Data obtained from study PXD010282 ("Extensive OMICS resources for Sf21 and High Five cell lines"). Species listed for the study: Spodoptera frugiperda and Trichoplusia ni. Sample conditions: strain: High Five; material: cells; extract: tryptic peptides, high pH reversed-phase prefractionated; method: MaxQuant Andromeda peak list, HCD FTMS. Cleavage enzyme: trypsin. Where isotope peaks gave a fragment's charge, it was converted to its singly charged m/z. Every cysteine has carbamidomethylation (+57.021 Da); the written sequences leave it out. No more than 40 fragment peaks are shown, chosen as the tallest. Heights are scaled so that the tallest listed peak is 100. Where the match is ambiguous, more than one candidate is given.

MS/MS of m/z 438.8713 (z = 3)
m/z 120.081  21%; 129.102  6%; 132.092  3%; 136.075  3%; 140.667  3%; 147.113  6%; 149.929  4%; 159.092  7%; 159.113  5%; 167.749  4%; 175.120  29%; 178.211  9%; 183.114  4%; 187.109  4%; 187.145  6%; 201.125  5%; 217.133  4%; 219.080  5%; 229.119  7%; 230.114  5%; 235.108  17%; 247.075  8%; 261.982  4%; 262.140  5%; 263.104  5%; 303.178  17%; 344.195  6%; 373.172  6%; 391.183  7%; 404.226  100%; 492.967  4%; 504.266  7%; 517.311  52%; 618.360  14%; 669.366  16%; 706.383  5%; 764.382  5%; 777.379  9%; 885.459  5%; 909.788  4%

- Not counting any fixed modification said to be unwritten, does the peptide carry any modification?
  No modifications to list.

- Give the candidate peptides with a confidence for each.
  MDFSESTITQR - 99%

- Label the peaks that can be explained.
  404.226,y3
517.311,y4
175.120,y1
120.081,Imm-F
235.108,internal FS
303.178,y2
618.360,y5
247.075,b2
344.195,y6-H2O(2+)
219.080,a2
230.114,internal TQ
263.104,internal DF

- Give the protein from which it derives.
  N(6)-L-threonylcarbamoyladenine synthase (LOC113497712, A0A7E5VXZ1, Trichoplusia ni), residues 311 to 321.